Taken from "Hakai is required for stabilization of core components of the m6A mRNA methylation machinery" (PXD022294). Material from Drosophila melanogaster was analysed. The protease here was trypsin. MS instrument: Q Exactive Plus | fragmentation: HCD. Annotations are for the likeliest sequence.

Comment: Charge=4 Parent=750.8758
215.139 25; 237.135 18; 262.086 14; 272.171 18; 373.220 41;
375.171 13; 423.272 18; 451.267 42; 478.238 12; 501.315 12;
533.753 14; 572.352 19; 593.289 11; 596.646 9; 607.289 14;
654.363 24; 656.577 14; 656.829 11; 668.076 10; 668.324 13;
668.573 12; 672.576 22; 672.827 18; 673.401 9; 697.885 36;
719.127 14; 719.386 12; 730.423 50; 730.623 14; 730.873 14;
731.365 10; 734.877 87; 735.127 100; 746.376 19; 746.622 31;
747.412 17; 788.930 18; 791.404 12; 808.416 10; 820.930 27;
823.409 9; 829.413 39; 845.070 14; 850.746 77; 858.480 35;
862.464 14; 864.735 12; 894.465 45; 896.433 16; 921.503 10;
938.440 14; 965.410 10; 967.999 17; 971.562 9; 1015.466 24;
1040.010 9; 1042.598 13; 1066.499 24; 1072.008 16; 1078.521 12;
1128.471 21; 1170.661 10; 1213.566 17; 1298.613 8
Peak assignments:
m/z 373.220: y3 +PTR
m/z 501.315: y4 +K
m/z 572.352: y5 +A
m/z 673.401: y6 +T
m/z 730.423: y7 +G
m/z 858.480: y8 +Q
m/z 971.562: y9 +I
m/z 1042.598: y10 +A
m/z 1170.661: y11 +Q
m/z 654.363: y12^2 +H
m/z 697.885: y13^2 +S
m/z 747.412: y14^2 +V
m/z 820.930: y15^2 +M[Oxidation]
m/z 894.465: y16^2 +F
m/z 596.646: y16^3
m/z 967.999: y17^2 +F
m/z 850.746: y22^3
m/z 896.433: y23^3 +H
m/z 672.576: y23^4
m/z 215.139: b2 +TI
m/z 451.267: b4 +VH
m/z 791.404: b7 +PNE
m/z 938.440: b8 +M[Oxidation]
m/z 1066.499: b9 +Q
m/z 533.753: b9^2
m/z 1213.566: b10 +F
m/z 607.289: b10^2
m/z 1015.466: b17^2
m/z 1072.008: b18^2 +I
m/z 788.930: y15-CH4SO^2
m/z 862.464: y16-CH4SO^2
m/z 423.272: a4
m/z 734.877: precursor-CH4SO^4
m/z 746.376: precursor-H2O^4
m/z 746.622: precursor-NH3^4
m/z 237.135: VH internal
m/z 672.827: y23^4 iso1
m/z 735.127: precursor-CH4SO^4 iso1
ID: TIVHPNEM[Oxidation]QFFM[Oxidation]VSHQAIQGTAKPTR (0.99)
PTMs: oxidation on M8 and oxidation on M12
Elemental formula: C131H206N38O39S2
Cleavages seen: 20 of 25
Neutral mass: 2999.474 Da
Order taken from the database: T1-I2, P5-E7, P24-R26